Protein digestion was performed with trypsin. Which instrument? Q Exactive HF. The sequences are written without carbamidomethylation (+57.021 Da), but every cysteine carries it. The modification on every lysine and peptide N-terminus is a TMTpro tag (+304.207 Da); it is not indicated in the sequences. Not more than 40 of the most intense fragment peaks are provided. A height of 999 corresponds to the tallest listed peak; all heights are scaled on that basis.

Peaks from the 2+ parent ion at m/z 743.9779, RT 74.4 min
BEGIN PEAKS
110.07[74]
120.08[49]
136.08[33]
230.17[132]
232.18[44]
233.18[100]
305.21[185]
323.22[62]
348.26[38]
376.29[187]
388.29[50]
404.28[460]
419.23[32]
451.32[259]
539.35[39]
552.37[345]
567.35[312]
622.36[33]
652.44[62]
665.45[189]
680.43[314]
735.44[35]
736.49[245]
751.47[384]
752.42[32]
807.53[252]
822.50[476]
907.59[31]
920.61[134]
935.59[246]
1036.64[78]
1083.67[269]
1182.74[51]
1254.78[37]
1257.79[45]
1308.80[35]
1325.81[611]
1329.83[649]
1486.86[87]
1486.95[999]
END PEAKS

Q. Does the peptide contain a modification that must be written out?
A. No, none.

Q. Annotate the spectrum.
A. 451.32 -> y1, 552.37 -> y2, 665.45 -> y3, 736.49 -> y4, 807.53 -> y5, 920.61 -> y6, 1083.67 -> y7, 404.28 -> b1, 567.35 -> b2, 680.43 -> b3, 751.47 -> b4, 822.50 -> b5, 935.59 -> b6, 1036.64 -> b7, 376.29 -> a1, 539.35 -> a2, 652.44 -> a3, 907.59 -> a6, 1486.95 -> precursor, 419.23 -> internal YLAA, 136.08 -> Y immonium, 305.21 -> tag ion

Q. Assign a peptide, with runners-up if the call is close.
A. VYLAAITK (confidence 0.99)

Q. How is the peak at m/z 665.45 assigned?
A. m/z 665.45 corresponds to y3, i.e. the last 3 residues (ITK), charge 1+.

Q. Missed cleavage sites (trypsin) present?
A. Missed sites: 0.